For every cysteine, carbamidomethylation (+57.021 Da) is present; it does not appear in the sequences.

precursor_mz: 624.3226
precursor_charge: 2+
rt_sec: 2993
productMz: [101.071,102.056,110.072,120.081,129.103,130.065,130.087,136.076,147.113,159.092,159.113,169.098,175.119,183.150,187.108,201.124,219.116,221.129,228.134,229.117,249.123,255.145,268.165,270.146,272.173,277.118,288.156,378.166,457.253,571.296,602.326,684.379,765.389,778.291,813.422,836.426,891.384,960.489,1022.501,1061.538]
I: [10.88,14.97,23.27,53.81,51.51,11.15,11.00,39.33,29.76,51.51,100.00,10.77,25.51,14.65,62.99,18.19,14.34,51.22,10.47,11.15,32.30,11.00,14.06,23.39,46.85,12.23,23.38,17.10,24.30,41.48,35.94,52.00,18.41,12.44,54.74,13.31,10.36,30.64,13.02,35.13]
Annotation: 175.119 -> y1 | 272.173 -> y2 | 457.253 -> y4 | 571.296 -> y5 | 684.379 -> y6 | 813.422 -> y7 | 960.489 -> y8 | 1061.538 -> y9 | 187.108 -> b2 | 288.156 -> b3 | 255.145 -> y2-NH3 | 169.098 -> b2-H2O | 270.146 -> b3-H2O | 159.113 -> a2 | 201.124 -> int. VT | 221.129 -> int. TF-CO | 228.134 -> int. LN | 249.123 -> int. TF | 277.118 -> int. FE | 378.166 -> int. TFE | 101.071 -> Imm-Q | 102.056 -> Imm-E | 120.081 -> Imm-F
Candidate sequences:
  SVTFELNGQPR, probability 0.99
PTMs: none | Theoretical neutral mass: 1246.6306 Da | Share of listed intensity explained: 67% | Backbone bonds with an ion: 8 of 10 | Protein: Pyruvate carboxylase (PYC, D8LCR8) | Taxon: Ectocarpus siliculosus

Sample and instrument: The specimen is from Ectocarpus siliculosus. Experimental condition: strain: Ec32; material: histones from isolated nuclei; extract: acid-extracted histones, SDS-PAGE gel band, protease digest. Peptides were generated by digestion with trypsin. Mass spectrometer Q Exactive HF-X, fragmentation HCD.